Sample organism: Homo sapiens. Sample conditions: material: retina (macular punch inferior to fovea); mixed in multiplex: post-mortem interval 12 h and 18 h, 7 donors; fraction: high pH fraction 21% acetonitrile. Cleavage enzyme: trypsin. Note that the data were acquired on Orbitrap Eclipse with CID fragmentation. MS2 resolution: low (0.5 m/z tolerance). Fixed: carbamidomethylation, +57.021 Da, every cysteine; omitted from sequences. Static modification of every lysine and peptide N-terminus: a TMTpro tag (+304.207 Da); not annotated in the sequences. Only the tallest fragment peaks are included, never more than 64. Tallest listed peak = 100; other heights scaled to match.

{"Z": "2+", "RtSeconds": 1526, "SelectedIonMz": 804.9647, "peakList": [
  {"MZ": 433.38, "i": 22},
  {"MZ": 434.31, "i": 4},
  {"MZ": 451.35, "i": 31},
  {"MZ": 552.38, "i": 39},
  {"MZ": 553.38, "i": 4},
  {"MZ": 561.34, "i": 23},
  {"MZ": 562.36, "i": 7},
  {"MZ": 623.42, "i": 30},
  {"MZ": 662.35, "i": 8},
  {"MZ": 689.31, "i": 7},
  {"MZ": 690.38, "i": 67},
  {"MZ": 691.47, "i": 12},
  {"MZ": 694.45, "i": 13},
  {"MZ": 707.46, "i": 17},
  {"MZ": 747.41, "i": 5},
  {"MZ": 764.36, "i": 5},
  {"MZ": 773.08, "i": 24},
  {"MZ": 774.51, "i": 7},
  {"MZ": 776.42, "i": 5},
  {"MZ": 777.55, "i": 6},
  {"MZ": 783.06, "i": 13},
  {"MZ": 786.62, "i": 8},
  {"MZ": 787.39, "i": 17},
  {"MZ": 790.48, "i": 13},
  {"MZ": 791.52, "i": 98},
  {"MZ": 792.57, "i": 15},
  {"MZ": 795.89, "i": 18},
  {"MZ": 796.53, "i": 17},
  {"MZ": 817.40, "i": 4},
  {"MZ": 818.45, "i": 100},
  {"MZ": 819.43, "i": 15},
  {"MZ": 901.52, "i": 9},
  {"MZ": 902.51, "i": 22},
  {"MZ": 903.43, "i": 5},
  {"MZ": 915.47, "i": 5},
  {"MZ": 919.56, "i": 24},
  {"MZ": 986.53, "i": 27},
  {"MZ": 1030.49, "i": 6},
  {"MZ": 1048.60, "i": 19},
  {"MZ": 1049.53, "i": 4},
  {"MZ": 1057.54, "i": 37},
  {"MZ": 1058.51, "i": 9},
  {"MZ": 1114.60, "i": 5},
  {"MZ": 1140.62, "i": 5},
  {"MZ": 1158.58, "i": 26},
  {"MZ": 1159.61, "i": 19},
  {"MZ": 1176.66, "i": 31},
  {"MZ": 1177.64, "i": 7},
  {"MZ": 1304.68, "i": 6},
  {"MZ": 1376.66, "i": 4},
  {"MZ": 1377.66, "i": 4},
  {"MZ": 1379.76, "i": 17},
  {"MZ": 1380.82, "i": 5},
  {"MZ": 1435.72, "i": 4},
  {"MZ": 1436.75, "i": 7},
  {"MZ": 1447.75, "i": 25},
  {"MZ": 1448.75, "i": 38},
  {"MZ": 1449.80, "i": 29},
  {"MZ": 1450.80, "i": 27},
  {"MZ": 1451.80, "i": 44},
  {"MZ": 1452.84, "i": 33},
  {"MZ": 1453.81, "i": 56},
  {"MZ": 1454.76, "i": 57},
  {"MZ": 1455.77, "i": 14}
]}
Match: QQEQPAATK (99%)
Molecular formula: C57[13C]14H119N15[15N]4O22
Theoretical neutral mass: 1607.9128 Da
Backbone bonds with an ion: 8 of 8
Residues whose order the peaks leave open: none
Annotation: b1 433.38 | y1 451.35 | y2 552.38 | y2 13C 553.38 | b2 561.34 | b2 13C 562.36 | y3 623.42 | a3 662.35 | b3 690.38 | b3 13C 691.47 | y4 694.45 | y5-NH3 774.51 | a4 790.48 | y5 791.52 | y5 13C 792.57 | p-H2O^2 795.89 | b4 818.45 | b4 13C 819.43 | y6-H2O 901.52 | y6-NH3 902.51 | y6-NH3 13C 903.43 | b5 915.47 | y6 919.56 | b6 986.53 | y7 1048.60 | y7 13C 1049.53 | b7 1057.54 | b7 13C 1058.51 | b8-H2O 1140.62 | b8 1158.58 | y8 1176.66 | y8 13C 1177.64